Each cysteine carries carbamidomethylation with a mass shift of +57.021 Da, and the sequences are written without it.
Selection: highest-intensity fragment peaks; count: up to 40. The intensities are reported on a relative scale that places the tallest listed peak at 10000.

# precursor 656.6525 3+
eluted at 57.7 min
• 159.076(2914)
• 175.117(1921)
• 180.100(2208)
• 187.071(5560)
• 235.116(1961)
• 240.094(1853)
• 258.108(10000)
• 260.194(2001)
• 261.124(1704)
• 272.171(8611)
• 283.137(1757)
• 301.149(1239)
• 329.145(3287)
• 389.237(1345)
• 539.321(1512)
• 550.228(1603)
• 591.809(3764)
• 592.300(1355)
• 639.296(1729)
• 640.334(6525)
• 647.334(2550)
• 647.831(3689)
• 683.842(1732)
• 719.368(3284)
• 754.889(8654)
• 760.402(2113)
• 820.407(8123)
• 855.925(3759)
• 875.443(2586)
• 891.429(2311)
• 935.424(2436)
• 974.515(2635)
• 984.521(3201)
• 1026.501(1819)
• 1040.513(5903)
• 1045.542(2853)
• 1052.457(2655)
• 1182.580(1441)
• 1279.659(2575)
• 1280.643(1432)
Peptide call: ADAAMAASPHAVDGNTVELK (99%)
Modified residues: none | Formula: C82H134N24O30S | Error: -3.1 ppm | Bonds covered: 13 of 19 | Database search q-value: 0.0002 | Species: Cricetulus griseus | Measured neutral mass: 1966.936 Da | Peptide ends: one end was not made by the enzyme
What each peak is: 260.194 is y2 +LK, 389.237 is y3 +E, 875.443 is y8, 974.515 is y9 +V, 1045.542 is y10 +A, 591.809 is y11(2+) +H, 1279.659 is y12 +P, 640.334 is y12(2+), 683.842 is y13(2+) +S, 719.368 is y14(2+) +A, 754.889 is y15(2+) +A, 820.407 is y16(2+) +M, 855.925 is y17(2+) +A, 187.071 is b2 +AD, 258.108 is b3 +A, 329.145 is b4 +A, 240.094 is b3-18, 159.076 is a2, 301.149 is a4, 235.116 is int PH

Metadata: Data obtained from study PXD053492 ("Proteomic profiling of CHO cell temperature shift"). Taxon: Cricetulus griseus. Experimental condition: strain: CHO-K1 (monoclonal antibody producing); material: cells; medium: SFM-II; treatment: 37 °C (no shift). Digested with trypsin. Recorded with HCD fragmentation (instrument: Orbitrap Eclipse).